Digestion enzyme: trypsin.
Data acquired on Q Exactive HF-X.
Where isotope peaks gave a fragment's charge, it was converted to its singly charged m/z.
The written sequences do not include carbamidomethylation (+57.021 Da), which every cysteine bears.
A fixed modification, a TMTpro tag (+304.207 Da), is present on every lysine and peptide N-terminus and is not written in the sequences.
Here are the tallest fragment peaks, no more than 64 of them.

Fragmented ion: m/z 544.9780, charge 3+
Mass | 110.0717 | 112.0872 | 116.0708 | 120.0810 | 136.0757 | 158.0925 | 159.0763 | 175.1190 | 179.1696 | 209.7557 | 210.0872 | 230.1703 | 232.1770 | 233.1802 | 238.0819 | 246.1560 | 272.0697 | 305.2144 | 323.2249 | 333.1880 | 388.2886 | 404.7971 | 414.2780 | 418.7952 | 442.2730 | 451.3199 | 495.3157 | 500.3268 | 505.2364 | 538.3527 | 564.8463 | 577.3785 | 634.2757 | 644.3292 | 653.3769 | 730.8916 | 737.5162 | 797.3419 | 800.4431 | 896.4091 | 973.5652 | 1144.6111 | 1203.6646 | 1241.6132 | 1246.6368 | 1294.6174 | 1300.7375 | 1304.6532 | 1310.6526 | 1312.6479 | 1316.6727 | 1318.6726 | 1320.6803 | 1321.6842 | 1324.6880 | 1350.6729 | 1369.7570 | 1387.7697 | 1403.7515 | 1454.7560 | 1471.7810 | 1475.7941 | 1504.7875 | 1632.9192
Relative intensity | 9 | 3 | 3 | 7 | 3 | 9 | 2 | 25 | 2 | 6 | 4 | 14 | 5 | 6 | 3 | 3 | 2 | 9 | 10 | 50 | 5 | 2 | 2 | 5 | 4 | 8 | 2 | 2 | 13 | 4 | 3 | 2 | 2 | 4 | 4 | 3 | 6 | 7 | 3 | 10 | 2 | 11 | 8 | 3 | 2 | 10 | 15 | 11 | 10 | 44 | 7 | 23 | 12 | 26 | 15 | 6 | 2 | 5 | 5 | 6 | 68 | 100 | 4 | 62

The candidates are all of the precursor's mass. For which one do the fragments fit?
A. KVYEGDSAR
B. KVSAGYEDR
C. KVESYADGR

A: KVYEGDSAR. Matching the b and y ions to the spectrum gives 13 for A, 5 for B and 5 for C.

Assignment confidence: 0.99
Ion assignments:
Imm-R-NH3	112.09
Imm-Y	136.08
y1-NH3+	158.09
y1+	175.12
y2+	246.16
cleaved tag	305.21
y3+	333.19
b2++	418.80
b3++	500.33
y5+	505.24
b4++	564.85
y6+	634.28
b1+	737.52
y7+	797.34
y8+	896.41
b6+	1300.74
b7-H2O+	1369.76
b7+	1387.77
precursor+	1632.92